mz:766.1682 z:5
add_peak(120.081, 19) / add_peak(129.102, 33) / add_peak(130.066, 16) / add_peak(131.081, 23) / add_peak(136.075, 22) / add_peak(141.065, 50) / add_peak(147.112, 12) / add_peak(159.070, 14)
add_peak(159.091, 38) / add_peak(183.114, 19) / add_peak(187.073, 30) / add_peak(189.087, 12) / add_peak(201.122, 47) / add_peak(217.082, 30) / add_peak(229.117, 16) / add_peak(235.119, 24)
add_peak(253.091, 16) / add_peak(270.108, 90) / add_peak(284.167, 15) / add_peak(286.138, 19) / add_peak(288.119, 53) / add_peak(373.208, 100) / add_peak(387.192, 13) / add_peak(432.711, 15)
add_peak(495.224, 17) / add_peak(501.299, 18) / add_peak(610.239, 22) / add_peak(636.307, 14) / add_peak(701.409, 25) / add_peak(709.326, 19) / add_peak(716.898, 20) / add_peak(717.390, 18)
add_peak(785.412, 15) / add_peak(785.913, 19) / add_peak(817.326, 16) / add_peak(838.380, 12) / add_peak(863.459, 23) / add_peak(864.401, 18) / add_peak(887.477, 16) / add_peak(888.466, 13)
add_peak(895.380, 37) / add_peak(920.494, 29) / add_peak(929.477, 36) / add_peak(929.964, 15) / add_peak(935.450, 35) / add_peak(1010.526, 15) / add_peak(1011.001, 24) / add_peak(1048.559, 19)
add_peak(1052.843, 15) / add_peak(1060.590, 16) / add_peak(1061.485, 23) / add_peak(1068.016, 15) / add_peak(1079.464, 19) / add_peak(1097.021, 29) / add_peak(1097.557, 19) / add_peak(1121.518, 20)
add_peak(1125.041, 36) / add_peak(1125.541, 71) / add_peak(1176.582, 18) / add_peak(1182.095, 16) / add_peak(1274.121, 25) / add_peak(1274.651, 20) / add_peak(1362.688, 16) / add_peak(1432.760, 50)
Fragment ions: 147.112: y1 +K, 373.208: y3 +PE, 501.299: y4 +K, 701.409: y6 +SL, 1432.760: y12, 716.898: y12^2, 785.412: y13^2 +H, 863.459: y15^2 +GV, 1010.526: y17^2 +YM, 1068.016: y18^2 +D, 1125.041: y20^2 +GG, 288.119: b3 +ASE, 387.192: b4 +V, 129.102: y1-18, 130.066: y2-17^2, 141.065: b2-18, 270.108: b3-18, 895.380: b18-18^2, 131.081: a2, 183.114: int SL-18, 187.073: int GE, 189.087: int SE-28, 201.122: int SL, 217.082: int SE, 229.117: int EV, 235.119: int HP, 253.091: int HD, 286.138: int EVG, 120.081: immonium F, 136.075: immonium Y, 159.091: immonium W, 785.913: y13^2 M+1, 1125.541: y20^2 M+1
Sequence: ASEVGEVDLEHDPSLGGDYMGVHPMGLFWSLKPEK
How sure: 90%
Modified residues: none
Calculated monoisotopic mass: 3825.8018 Da
Backbone bonds with an ion: 12 of 34
Protein: Bile acid-CoA:amino acid N-acyltransferase (Baat, Q91X34)
Position in protein: 52-86
Protein's organism: Mus musculus
Precursor neutral mass: 3825.805 Da
Order taken from the database: A1-E3, G5-L15, Y19-M20, G21-V22, P24-W29, S30-L31, P33-E34

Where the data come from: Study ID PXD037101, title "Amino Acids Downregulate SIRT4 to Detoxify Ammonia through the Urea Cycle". Material from Mus musculus was analysed. Sample conditions: material: liver; extract: carbamyl-lysine peptide immunoenrichment. Protein cleavage by trypsin. MS/MS on Orbitrap Fusion Lumos, fragmentation by HCD.